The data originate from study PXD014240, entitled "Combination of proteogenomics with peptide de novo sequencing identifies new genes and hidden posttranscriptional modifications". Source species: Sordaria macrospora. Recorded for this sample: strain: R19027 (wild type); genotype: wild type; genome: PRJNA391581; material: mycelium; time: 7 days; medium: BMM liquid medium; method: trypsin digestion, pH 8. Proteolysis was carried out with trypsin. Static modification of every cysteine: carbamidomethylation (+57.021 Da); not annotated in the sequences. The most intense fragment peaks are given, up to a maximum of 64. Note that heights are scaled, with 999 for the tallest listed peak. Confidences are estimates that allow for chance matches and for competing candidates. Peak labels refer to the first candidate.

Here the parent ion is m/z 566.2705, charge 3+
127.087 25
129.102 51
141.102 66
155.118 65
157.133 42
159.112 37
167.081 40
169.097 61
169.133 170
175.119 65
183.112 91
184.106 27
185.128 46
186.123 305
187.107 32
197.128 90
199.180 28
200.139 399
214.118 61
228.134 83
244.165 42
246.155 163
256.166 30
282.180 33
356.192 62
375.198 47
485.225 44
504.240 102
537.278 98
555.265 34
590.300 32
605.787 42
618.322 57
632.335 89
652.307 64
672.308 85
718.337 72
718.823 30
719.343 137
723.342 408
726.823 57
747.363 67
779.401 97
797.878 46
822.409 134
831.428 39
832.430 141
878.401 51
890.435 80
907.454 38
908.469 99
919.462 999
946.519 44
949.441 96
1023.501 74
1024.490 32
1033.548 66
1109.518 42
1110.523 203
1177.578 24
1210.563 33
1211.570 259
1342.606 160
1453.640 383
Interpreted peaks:
175.119	y1 +R
246.155	y2 +A
375.198	y3 +E
504.240	y4 +E
632.335	y5 +K
779.401	y6 +F
907.454	y7 +Q
1109.518	y9 +SD
555.265	y9++
1210.563	y10 +T
605.787	y10++
228.134	b2 +NL
356.192	b3 +Q
890.435	y7-NH3
726.823	y12-NH3++
200.139	a2
Possible peptides:
1. NLQMTSDQFKEEAR (confident, 99%)
Molecular formula: C70H113N21O26S
Calculated monoisotopic mass: 1695.7886 Da
Share of listed intensity explained: 21%
Bonds covered: 11 of 13
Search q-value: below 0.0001
Organism: Sordaria macrospora
Observed mass: 1695.790 Da